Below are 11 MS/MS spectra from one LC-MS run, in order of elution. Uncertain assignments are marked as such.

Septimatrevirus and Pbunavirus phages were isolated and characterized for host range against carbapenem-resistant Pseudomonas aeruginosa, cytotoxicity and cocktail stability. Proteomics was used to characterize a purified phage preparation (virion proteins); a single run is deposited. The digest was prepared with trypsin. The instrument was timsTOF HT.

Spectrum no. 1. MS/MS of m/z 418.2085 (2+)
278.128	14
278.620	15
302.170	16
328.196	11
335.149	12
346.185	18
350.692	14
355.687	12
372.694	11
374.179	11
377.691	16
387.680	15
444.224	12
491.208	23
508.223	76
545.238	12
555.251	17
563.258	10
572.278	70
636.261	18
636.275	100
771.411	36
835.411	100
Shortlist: none found

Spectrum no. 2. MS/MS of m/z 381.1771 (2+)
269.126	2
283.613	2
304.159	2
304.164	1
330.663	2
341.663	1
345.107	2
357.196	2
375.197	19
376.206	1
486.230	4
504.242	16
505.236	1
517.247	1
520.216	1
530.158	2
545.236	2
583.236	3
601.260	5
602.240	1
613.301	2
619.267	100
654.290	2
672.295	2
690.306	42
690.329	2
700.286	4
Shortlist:
#1 AADEAER (high)
Fragment matches:
269.126	2	?
283.613	2	?
304.159	2	y_2
304.164	1	?
330.663	2	?
341.663	1	?
345.107	2	?
357.196	2	?
375.197	19	y_3
376.206	1	?
486.230	4	y_4-H2O
504.242	16	y_4
505.236	1	?
517.247	1	?
520.216	1	?
530.158	2	?
545.236	2	?
583.236	3	?
601.260	5	y_5-H2O
602.240	1	y_5-NH3
613.301	2	?
619.267	100	y_5
654.290	2	?
672.295	2	y_6-H2O
690.306	42	y_6
690.329	2	?
700.286	4	?

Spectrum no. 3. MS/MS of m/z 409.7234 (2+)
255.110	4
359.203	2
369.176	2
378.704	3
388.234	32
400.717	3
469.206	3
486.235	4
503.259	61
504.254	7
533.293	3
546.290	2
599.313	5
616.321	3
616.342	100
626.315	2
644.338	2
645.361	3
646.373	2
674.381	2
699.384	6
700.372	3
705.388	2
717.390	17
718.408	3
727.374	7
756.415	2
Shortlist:
#1 TTLDVNR (high)
Fragment matches:
255.110	4	?
359.203	2	y_6++
369.176	2	?
378.704	3	?
388.234	32	y_3
400.717	3	precursor-H2O++
469.206	3	?
486.235	4	y_4-NH3
503.259	61	y_4
504.254	7	?
533.293	3	?
546.290	2	?
599.313	5	y_5-NH3
616.321	3	?
616.342	100	y_5
626.315	2	b_6-H2O
644.338	2	b_6
645.361	3	?
646.373	2	?
674.381	2	?
699.384	6	y_6-H2O
700.372	3	y_6-NH3
705.388	2	?
717.390	17	y_6
718.408	3	?
727.374	7	?
756.415	2	?

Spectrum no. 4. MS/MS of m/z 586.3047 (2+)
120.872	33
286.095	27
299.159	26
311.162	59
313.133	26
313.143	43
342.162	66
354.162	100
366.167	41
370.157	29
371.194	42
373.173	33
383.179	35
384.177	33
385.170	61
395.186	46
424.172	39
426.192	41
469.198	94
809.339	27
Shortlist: no reliable match

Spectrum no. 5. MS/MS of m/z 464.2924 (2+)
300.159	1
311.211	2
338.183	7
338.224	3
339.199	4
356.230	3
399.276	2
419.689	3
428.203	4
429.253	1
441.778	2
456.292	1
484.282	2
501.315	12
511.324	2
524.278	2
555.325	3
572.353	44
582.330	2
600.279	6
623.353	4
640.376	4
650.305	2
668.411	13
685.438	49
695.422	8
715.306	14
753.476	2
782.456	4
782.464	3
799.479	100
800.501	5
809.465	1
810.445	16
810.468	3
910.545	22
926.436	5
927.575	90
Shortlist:
#1 KNIANVIR (very high)
Fragment matches:
300.159	1	?
311.211	2	?
338.183	7	?
338.224	3	?
339.199	4	?
356.230	3	b_3
399.276	2	?
419.689	3	?
428.203	4	?
429.253	1	?
441.778	2	?
456.292	1	?
484.282	2	?
501.315	12	y_4
511.324	2	?
524.278	2	b_5-NH3
555.325	3	y_5-NH3
572.353	44	y_5
582.330	2	?
600.279	6	?
623.353	4	b_6-NH3
640.376	4	b_6
650.305	2	?
668.411	13	y_6-NH3
685.438	49	y_6
695.422	8	?
715.306	14	?
753.476	2	?
782.456	4	y_7-NH3
782.464	3	?
799.479	100	y_7
800.501	5	?
809.465	1	?
810.445	16	?
810.468	3	?
910.545	22	?
926.436	5	?
927.575	90	precursor

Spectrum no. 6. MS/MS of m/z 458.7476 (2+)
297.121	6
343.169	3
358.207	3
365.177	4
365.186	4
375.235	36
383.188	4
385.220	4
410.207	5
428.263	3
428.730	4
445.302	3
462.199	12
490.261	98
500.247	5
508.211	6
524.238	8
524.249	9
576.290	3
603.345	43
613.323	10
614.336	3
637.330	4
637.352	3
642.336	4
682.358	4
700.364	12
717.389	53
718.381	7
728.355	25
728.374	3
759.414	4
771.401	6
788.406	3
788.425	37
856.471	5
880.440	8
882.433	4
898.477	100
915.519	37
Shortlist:
#1 QANLDLSR (very high)
Fragment matches:
297.121	6	b_3-NH3
343.169	3	?
358.207	3	y_3-NH3
365.177	4	?
365.186	4	?
375.235	36	y_3
383.188	4	?
385.220	4	?
410.207	5	b_4-NH3
428.263	3	?
428.730	4	?
445.302	3	?
462.199	12	?
490.261	98	y_4
500.247	5	?
508.211	6	?
524.238	8	?
524.249	9	b_5-H2O
576.290	3	?
603.345	43	y_5
613.323	10	?
614.336	3	?
637.330	4	b_6-H2O
637.352	3	?
642.336	4	?
682.358	4	?
700.364	12	y_6-NH3
717.389	53	y_6
718.381	7	?
728.355	25	?
728.374	3	?
759.414	4	?
771.401	6	y_7-NH3
788.406	3	?
788.425	37	y_7
856.471	5	?
880.440	8	?
882.433	4	?
898.477	100	?
915.519	37	?

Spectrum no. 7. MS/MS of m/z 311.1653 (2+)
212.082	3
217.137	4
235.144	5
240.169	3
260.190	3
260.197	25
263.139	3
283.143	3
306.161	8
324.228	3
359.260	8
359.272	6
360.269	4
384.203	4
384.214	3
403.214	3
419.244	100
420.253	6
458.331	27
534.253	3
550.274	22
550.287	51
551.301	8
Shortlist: no confident match

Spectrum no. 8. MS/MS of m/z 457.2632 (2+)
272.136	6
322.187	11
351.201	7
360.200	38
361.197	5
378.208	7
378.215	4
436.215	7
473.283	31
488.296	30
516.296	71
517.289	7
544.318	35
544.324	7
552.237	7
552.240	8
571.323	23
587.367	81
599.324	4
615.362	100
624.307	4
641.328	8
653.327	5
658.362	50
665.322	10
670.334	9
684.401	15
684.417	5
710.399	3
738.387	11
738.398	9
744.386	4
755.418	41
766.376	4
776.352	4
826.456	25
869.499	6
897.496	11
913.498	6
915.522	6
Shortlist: no reliable match
A peptide near this m/z would explain some peaks: VRPYVPNALANR [z=3] - y_3 360.20, y_4 473.28, b_4 516.30, y_5 544.32, b_5 615.36, y_6 658.36, y_7 755.42, b_7 826.46, b_8 897.50

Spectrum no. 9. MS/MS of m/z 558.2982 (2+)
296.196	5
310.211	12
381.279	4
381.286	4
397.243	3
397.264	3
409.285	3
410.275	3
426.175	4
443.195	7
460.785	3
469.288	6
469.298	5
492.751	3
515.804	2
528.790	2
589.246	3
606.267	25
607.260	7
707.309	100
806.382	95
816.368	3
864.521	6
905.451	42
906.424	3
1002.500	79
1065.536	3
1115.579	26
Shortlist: no confident match

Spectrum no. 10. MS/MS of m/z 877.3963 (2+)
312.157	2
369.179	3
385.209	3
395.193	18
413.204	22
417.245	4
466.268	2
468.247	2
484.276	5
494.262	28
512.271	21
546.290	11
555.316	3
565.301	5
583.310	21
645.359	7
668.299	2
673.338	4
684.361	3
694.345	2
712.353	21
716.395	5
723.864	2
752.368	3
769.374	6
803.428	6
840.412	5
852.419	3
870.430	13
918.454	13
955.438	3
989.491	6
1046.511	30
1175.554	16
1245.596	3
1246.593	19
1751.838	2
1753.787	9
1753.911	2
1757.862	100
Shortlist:
#1 GGDWSNDGLLASDGSFR (low)
Fragment matches:
312.157	2	?
369.179	3	?
385.209	3	?
395.193	18	?
413.204	22	?
417.245	4	?
466.268	2	?
468.247	2	?
484.276	5	?
494.262	28	?
512.271	21	?
546.290	11	?
555.316	3	?
565.301	5	?
583.310	21	?
645.359	7	?
668.299	2	y_6
673.338	4	?
684.361	3	?
694.345	2	?
712.353	21	?
716.395	5	?
723.864	2	?
752.368	3	?
769.374	6	?
803.428	6	?
840.412	5	?
852.419	3	y_8
870.430	13	?
918.454	13	?
955.438	3	?
989.491	6	?
1046.511	30	?
1175.554	16	?
1245.596	3	?
1246.593	19	?
1751.838	2	?
1753.787	9	precursor
1753.911	2	?
1757.862	100	?

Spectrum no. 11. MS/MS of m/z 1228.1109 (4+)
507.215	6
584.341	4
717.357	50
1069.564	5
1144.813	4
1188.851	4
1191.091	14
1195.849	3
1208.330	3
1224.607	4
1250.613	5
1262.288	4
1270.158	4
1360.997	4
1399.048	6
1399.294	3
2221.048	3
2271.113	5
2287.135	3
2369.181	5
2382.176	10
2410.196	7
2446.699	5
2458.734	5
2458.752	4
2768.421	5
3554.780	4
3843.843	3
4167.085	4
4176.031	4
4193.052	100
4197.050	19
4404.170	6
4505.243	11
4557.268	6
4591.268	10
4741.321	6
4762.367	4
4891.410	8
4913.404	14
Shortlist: none found